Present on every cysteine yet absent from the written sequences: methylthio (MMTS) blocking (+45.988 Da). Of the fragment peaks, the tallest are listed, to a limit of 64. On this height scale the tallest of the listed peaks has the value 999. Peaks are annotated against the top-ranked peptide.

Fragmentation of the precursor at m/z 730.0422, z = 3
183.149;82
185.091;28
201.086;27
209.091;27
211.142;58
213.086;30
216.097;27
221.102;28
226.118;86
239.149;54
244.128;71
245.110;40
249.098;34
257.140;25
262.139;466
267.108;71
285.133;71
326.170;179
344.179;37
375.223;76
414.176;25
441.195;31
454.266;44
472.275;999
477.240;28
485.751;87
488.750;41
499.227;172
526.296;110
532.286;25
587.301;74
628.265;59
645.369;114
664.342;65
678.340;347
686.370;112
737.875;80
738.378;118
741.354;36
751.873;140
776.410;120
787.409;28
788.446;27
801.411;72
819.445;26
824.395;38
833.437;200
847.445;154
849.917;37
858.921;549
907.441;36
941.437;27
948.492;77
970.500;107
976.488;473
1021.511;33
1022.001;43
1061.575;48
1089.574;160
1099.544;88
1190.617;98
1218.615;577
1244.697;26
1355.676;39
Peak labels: 262.14 (y2), 375.22 (y3), 472.28 (y4), 587.30 (y5), 686.37 (y6), 833.44 (y7), 970.50 (y8), 485.75 (y8^2), 1099.54 (y9), 532.29 (b4), 645.37 (b5), 776.41 (b6), 847.45 (b7), 976.49 (b8), 488.75 (b8^2), 1089.57 (b9), 1218.62 (b10), 1355.68 (b11), 678.34 (b11^2), 751.87 (b12^2), 801.41 (b13^2), 858.92 (b14^2), 907.44 (b15^2), 1021.51 (b17^2), 244.13 (y2-H2O), 245.11 (y2-NH3), 454.27 (y4-H2O), 477.24 (y8-NH3^2), 239.15 (b2-NH3), 849.92 (b14-H2O^2), 948.49 (a8), 1061.58 (a9), 1190.62 (a10), 183.15 (internal PL-CO), 185.09 (internal DP-CO), 201.09 (internal AE), 211.14 (internal PL), 213.09 (internal DP), 249.10 (internal EH-H2O), 257.14 (internal HF-CO), 267.11 (internal EH), 285.13 (internal HF), 326.17 (internal DPL), 414.18 (internal EHF), 441.20 (internal DPLD), 499.23 (internal HFVD)
Rank 1: VREFLMAEIEHFVDPLDK, probability 99%
PTMs: none; Chemical formula: C100H154N24O29S; Calculated mass: 2187.1034 Da; Mass error: +0.6 ppm; Stretches of unproven order: V1-F4

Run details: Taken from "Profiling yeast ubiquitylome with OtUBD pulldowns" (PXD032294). The sample was prepared from Saccharomyces cerevisiae. Conditions of this sample: material: whole cell lysate, affinity pulldown eluate; medium: YPD; time: mid-exponential phase. The digesting enzyme was trypsin. Mass spectrometer used: Q Exactive.